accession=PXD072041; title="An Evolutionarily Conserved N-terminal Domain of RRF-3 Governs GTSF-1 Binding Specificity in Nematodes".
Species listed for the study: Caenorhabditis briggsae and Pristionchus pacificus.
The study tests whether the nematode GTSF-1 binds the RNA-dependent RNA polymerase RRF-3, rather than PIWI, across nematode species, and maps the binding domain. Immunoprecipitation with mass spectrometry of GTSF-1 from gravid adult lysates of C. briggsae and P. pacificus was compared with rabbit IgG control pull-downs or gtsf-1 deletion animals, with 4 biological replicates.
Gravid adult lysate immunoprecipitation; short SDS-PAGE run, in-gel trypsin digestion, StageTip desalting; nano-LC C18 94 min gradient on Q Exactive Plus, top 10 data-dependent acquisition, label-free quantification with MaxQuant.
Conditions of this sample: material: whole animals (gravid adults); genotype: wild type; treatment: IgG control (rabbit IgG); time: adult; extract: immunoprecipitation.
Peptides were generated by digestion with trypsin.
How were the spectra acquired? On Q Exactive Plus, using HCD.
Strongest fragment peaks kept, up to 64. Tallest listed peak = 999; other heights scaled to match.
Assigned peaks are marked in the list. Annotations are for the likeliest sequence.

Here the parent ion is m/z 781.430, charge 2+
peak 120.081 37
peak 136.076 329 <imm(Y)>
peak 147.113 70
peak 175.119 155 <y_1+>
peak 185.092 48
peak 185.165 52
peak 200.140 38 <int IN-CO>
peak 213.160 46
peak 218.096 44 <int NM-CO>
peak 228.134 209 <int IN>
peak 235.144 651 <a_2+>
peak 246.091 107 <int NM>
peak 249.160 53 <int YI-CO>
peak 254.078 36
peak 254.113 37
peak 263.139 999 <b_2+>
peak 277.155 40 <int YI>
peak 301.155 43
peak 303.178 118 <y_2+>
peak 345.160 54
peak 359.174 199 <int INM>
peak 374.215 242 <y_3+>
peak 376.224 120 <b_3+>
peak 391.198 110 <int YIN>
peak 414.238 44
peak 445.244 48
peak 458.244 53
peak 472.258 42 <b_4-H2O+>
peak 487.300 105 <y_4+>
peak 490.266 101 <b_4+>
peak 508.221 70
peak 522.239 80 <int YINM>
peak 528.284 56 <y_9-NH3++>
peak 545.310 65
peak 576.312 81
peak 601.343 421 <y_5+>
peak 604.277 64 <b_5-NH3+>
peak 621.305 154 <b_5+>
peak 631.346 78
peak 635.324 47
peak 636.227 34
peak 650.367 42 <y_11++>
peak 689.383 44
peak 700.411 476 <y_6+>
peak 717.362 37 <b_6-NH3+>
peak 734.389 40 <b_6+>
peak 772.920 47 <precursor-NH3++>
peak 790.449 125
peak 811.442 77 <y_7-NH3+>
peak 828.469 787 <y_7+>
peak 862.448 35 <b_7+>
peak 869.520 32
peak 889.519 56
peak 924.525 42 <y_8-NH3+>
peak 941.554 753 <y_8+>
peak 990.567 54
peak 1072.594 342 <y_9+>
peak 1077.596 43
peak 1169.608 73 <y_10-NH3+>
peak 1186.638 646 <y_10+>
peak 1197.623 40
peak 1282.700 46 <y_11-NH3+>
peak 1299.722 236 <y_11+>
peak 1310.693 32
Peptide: VYINMLQVNLAQR
ID confidence: 0.99
Close rivals: none found
Modified residues: none | Calculated monoisotopic mass: 1560.8446 Da | Backbone bonds with an ion: 11 of 12 | Order not shown by the fragments: V1-Y2